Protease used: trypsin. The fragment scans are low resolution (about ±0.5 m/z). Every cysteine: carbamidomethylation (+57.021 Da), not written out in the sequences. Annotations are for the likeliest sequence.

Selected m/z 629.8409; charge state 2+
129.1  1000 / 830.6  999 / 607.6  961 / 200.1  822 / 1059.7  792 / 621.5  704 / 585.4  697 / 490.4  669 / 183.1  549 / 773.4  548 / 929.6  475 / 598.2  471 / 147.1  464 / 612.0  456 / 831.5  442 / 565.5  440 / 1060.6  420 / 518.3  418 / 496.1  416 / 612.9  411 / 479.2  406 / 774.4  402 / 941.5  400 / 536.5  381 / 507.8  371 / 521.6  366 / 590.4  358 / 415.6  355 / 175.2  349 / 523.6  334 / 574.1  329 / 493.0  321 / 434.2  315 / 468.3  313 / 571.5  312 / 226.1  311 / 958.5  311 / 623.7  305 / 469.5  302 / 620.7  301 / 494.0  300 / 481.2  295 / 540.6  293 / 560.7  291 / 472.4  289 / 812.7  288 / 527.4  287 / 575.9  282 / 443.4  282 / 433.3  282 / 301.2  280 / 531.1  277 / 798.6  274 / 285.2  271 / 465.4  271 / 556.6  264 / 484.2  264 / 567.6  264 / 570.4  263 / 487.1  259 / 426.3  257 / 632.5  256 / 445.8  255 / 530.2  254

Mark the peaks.
147.1 y1 +K; 433.3 y4 +KGT; 490.4 y5 +G; 773.4 y8 +PSV; 830.6 y9 +G; 958.5 y10 +Q; 1059.7 y11 +T; 530.2 y11(2+); 200.1 b2 +AQ; 301.2 b3 +T; 472.4 y5-H2O; 183.1 b2-NH3; 620.7 parent-H2O(2+); 831.5 y9 isotope; 1060.6 y11 isotope

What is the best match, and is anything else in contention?
  AQTQGPSVGKGTK (99%)

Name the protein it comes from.
Microtubule-associated protein tau (Mapt, P10637), residues 310 to 322.

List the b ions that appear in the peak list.
b2 and b3.

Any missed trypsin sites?
1, located after K10.

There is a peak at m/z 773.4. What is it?
m/z 773.4 is assigned as y8, that is, the last 8 residues (PSVGKGTK), charge 1+.